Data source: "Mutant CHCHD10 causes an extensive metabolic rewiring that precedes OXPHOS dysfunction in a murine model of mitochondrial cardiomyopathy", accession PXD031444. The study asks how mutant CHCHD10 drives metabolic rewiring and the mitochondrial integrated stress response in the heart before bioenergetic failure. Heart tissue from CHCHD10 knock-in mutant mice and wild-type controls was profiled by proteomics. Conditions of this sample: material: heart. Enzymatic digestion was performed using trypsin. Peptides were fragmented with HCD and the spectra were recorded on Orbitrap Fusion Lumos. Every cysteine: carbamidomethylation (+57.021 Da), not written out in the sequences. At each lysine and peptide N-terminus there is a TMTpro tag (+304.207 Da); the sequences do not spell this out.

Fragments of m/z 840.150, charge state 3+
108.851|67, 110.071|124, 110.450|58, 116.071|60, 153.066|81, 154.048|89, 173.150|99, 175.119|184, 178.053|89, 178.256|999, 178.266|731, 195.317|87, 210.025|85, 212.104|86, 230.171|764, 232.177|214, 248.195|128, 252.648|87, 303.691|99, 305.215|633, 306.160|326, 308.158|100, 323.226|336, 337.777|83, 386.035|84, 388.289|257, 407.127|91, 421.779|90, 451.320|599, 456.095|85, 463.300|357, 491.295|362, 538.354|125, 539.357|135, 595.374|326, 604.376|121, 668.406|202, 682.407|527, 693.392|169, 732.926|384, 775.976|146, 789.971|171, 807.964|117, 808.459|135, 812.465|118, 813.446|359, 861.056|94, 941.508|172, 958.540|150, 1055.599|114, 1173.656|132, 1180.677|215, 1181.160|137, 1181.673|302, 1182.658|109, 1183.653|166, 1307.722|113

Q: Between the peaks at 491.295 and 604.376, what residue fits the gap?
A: The gap equals 113.081 and corresponds to leucine or isoleucine (L/I), which has a residue mass of 113.084.

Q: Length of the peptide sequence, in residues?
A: 14 residues long.

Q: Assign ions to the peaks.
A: y1 451.320, y2 538.354, y3 595.374, y4 682.407, y5 813.446, y6 941.508, b1 491.295, b2 604.376, b6^2 668.406, b7^2 732.926, a1 463.300, tag ion 305.215

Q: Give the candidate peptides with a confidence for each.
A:
* WLKNGQEIQMSGSK - very strong

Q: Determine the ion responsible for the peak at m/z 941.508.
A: What appears at m/z 941.508 is y6, namely the last 6 residues (QMSGSK), charge 1+.